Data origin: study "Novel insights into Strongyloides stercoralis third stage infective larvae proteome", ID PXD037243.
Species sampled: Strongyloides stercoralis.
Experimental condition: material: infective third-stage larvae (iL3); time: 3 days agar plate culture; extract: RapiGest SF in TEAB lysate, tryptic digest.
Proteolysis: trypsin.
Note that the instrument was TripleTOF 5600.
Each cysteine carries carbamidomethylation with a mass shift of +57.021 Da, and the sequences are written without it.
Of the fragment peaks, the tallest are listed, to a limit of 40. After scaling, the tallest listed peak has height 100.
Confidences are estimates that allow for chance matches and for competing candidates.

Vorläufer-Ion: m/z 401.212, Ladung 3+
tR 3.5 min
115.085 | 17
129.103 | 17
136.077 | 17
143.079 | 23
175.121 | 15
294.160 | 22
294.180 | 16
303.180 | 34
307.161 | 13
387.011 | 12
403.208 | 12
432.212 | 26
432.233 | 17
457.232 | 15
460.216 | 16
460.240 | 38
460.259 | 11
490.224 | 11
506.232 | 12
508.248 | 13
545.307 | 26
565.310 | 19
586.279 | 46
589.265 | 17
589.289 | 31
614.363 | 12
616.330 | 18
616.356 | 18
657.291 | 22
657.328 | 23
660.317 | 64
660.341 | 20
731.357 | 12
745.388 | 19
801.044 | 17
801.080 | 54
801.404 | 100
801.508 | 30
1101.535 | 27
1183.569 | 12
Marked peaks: [(136.077, "imm(Y)"), (175.121, "y1"), (303.180, "y2"), (432.212, "y3"), (457.232, "b3"), (545.307, "y4"), (586.279, "b4"), (616.330, "y5"), (745.388, "y6")]
Possible peptides: {"RHYEAIEQR": 0.99}
Elemental formula: C51H80N18O16; Monoisotopic mass: 1200.6000 Da; Explained intensity: 23%; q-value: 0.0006; Measured neutral mass: 1200.614 Da; Residues the ladder does not order: R1-Y3